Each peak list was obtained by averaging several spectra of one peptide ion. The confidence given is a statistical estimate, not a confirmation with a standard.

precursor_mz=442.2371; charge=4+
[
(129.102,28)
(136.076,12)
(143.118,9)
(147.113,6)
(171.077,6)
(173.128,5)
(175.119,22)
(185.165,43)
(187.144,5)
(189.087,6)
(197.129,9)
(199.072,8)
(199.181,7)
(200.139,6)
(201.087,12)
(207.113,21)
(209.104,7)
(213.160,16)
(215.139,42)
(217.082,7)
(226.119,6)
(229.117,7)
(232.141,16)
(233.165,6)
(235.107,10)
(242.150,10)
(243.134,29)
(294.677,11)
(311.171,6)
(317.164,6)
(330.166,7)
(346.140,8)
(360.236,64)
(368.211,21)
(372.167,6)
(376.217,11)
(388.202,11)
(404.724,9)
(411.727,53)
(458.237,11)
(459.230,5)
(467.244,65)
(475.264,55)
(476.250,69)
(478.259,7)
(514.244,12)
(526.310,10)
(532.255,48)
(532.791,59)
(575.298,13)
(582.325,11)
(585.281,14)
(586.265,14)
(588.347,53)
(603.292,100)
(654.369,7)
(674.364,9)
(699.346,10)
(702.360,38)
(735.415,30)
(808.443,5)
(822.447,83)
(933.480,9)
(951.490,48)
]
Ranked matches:
1. KGMASGAVIESFLDKGR: almost certain, 99%
Modified residues: none | Matched intensity: 84% | Backbone bonds with an ion: 13 of 16 | From protein: Translation initiation factor IF-2 (infB, P0A705) | Residues: 562-578
Peak assignments: 175.119: y1 | 185.165: internal VI-CO | 189.087: internal ES-CO | 199.072: internal ES-H2O | 207.113: internal SF-CO | 213.160: internal VI | 215.139: internal IE-CO | 217.082: internal ES | 229.117: b5-H2O 2+ | 232.141: y2 | 235.107: internal SF | 243.134: internal IE | 294.677: y5 2+ | 317.164: b3 | 330.166: internal IES | 360.236: y3 | 368.211: y6 2+ | 388.202: b4 | 411.727: y7 2+ | 458.237: y4-NH3 | 467.244: y8-H2O 2+ | 475.264: y4 | 476.250: y8 2+ | 514.244: b6-H2O | 532.255: b6 | 532.791: y9 2+ | 575.298: a7 | 582.325: y10 2+ | 585.281: b7-H2O | 586.265: b7-NH3 | 588.347: y5 | 603.292: b7 | 674.364: a8 | 702.360: b8 | 735.415: y6 | 822.447: y7 | 933.480: y8-H2O | 951.490: y8

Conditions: Biological source: Escherichia coli. Note that fragmentation was by HCD.